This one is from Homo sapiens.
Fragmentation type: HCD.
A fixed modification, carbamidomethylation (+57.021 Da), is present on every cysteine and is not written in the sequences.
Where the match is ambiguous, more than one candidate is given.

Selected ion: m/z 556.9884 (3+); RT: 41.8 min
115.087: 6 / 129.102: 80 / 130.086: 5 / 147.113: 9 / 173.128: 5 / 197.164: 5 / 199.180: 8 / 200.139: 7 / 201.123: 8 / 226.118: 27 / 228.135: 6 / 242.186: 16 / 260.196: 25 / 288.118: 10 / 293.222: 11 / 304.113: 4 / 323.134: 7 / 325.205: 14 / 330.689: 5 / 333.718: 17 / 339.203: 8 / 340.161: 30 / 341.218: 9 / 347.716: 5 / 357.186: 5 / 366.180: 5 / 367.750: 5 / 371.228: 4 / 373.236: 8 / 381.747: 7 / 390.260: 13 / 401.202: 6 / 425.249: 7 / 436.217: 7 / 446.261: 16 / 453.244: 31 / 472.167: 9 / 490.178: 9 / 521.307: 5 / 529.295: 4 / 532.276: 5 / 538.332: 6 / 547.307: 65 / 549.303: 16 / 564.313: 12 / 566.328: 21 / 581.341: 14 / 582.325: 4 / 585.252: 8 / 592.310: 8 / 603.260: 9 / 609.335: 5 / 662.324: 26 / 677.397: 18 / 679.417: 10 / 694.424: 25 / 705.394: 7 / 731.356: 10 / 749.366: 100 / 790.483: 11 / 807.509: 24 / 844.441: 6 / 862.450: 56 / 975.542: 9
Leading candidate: LKPQNLLISDTGELK [99%]
Formula: C74H129N19O24 | Calculated monoisotopic mass: 1667.9458 Da | Explained intensity: 74% | Bonds covered: 9 of 14 | Protein: Cyclin-dependent kinase 14 (CDK14, O94921) | Taxon: Homo sapiens | Order not shown by the fragments: L1-K2, P3-N5, S9-D10, G12-E13
Identified fragments: [(129.10, "y1-H2O"), (130.09, "y1-NH3"), (147.11, "y1"), (173.13, "int. IS-CO"), (200.14, "int. NL-CO"), (201.12, "int. IS"), (226.12, "int. PQ"), (228.14, "int. NL"), (242.19, "b2"), (260.20, "y2"), (288.12, "int. TGE"), (304.11, "int. SDT"), (339.20, "b6-NH3++"), (340.16, "int. PQN"), (341.22, "int. NLL"), (347.72, "b6++"), (366.18, "y7-H2O++"), (371.23, "y3-H2O"), (401.20, "int. TGEL"), (446.26, "y4"), (453.24, "int. PQNL"), (529.30, "y5-H2O"), (547.31, "y5"), (564.31, "b5-NH3"), (566.33, "int. PQNLL"), (581.34, "b5"), (677.40, "b6-NH3"), (679.42, "int. PQNLLI"), (694.42, "b6"), (731.36, "y7-H2O"), (749.37, "y7"), (790.48, "b7-NH3"), (807.51, "b7"), (844.44, "y8-H2O"), (862.45, "y8"), (975.54, "y9")]